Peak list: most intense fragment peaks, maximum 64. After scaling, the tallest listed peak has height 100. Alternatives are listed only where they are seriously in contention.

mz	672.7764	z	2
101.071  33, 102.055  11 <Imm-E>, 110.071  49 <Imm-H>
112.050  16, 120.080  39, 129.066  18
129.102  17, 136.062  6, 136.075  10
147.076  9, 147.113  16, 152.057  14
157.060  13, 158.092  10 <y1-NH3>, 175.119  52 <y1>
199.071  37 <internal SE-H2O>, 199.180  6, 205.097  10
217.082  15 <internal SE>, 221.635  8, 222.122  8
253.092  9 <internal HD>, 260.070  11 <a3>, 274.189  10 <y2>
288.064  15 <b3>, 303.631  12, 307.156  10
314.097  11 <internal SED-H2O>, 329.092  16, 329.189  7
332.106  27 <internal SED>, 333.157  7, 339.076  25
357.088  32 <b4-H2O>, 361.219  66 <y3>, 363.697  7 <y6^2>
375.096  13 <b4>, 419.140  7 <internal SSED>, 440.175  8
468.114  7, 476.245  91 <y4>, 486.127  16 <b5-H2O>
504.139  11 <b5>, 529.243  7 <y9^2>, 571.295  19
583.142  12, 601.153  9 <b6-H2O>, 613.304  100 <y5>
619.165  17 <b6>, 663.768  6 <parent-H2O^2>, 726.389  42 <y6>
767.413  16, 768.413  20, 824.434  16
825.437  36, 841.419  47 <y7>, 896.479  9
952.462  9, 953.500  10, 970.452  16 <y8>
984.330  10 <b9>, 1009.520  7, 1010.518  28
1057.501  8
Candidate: C(pyrocam)GSSEDLHDSVR, fair
Precursor neutral mass: 1343.538 Da

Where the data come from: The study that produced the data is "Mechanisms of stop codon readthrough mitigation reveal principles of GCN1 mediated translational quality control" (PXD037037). The study covers Caenorhabditis elegans and Homo sapiens. The digestion used trypsin. The measurements used Q Exactive HF as the mass spectrometer and HCD for fragmentation.